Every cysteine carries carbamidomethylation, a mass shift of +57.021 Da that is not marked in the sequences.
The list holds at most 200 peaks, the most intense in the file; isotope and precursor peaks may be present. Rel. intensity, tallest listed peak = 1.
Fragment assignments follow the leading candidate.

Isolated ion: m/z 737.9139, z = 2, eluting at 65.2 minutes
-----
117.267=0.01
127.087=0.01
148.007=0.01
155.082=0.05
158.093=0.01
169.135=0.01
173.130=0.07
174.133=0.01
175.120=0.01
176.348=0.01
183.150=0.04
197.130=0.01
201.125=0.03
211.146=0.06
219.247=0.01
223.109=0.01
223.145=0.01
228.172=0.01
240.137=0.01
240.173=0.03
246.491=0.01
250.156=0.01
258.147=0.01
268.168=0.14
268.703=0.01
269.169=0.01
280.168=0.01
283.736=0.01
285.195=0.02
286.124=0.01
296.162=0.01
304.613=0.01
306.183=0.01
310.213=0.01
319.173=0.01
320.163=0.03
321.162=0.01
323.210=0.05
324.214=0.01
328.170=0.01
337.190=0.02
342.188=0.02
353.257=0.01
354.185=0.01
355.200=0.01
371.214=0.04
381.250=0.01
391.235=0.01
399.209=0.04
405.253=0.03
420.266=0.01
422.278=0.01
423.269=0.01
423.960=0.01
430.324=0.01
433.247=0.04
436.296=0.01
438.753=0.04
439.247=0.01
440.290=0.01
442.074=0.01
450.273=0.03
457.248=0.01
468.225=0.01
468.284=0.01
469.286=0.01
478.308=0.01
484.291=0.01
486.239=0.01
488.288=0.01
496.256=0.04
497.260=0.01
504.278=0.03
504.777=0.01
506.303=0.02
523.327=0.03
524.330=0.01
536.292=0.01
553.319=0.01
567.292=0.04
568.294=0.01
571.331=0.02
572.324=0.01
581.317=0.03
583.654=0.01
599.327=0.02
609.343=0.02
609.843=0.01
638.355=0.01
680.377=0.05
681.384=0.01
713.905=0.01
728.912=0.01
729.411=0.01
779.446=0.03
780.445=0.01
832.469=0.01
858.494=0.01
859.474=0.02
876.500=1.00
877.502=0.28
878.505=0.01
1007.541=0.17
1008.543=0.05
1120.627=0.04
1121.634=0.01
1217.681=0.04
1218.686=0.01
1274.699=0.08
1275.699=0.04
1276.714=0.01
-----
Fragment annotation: 175.120 (y1), 496.256 (y4), 567.292 (y5), 680.377 (y6), 779.446 (y7), 876.500 (y8), 438.753 (y8++), 1007.541 (y9), 504.278 (y9++), 1120.627 (y10), 1217.681 (y11), 609.343 (y11++), 1274.699 (y12), 201.125 (b2), 258.147 (b3), 355.200 (b4), 468.284 (b5), 599.327 (b6), 158.093 (y1-NH3), 858.494 (y8-H2O), 859.474 (y8-NH3), 240.137 (b3-H2O), 337.190 (b4-H2O), 450.273 (b5-H2O), 581.317 (b6-H2O), 173.130 (a2), 440.290 (a5), 571.331 (a6), 728.912 (precursor-H2O++), 127.087 (internal GP-CO), 155.082 (internal GP), 169.135 (internal PV-CO), 183.150 (internal PL-CO), 197.130 (internal PV), 211.146 (internal PL), 268.168 (internal IGP), 310.213 (internal PVL), 328.170 (internal MPV), 342.188 (internal PLM), 381.250 (internal IGPL), 399.209 (internal GPLM), 174.133 (a2 iso1), 269.169 (internal IGP iso1), 469.286 (b5 iso1), 497.260 (y4 iso1), 504.777 (y9++ iso1), 568.294 (y5 iso1), 609.843 (y11++ iso1), 681.384 (y6 iso1), 729.411 (precursor-H2O++ iso1), 780.445 (y7 iso1), 877.502 (y8 iso1), 878.505 (y8 iso2), 1008.543 (y9 iso1), 1121.634 (y10 iso1), 1218.686 (y11 iso1), 1275.699 (y12 iso1), 1276.714 (y12 iso2)
Candidate peptides: {"SIGPLMPVLAGTYR": "99%"}
Mods: none | Chemical formula: C67H111N17O18S | Theoretical neutral mass: 1473.8014 Da | Mass error: +8.0 ppm | Matched intensity: 85% | Bonds covered: 10 of 13 | Protein match: Killer cell immunoglobulin-like receptor 3DL2 (KIR3DL2, P43630) | Residues: 181-194 | Species: Homo sapiens | Observed mass: 1473.813 Da

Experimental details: The sample was taken from Homo sapiens. Fragmentation type: HCD.